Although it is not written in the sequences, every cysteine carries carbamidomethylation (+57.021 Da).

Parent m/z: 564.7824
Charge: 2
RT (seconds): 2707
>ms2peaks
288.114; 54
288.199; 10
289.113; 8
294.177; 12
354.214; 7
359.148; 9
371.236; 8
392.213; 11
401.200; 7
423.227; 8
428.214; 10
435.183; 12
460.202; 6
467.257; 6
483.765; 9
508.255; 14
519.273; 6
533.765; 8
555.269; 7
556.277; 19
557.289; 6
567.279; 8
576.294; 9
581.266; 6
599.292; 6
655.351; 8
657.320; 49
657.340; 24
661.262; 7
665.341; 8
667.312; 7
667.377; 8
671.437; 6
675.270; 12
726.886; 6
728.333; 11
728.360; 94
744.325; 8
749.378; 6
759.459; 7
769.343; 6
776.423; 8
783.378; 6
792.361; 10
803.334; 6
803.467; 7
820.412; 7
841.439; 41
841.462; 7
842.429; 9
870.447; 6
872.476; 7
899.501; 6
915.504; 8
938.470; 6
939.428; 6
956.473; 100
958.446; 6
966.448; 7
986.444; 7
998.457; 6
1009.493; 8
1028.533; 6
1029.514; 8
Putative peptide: TADLATFDFK
Probability: 99%
Could also be: n/a
Molecular formula: C52H77N11O17
Monoisotopic mass: 1127.5499 Da
Precursor error: +0.3 ppm
Bond coverage: 6 of 9
Specificity: one end was not made by the enzyme
Annotated peaks: y2 (294.177) | y4 (556.277) | y5 (657.320) | y6 (728.360) | y7 (841.439) | y8 (956.473) | b3 (288.114) | b4 (401.200) | y8-H2O (938.470) | y8-NH3 (939.428) | y9-H2O (1009.493) | b6-H2O (555.269) | int ATFD (435.183)

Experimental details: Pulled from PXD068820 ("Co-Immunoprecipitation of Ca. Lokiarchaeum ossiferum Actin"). The sample material stems from Candidatus Lokiarchaeum ossiferum. The sample: material: formaldehyde-crosslinked cell lysate; treatment: anti-Lokiactin antibody pull-down; extract: immunoprecipitation, on-bead digest. For digestion, trypsin was used. MS used: timsTOF HT.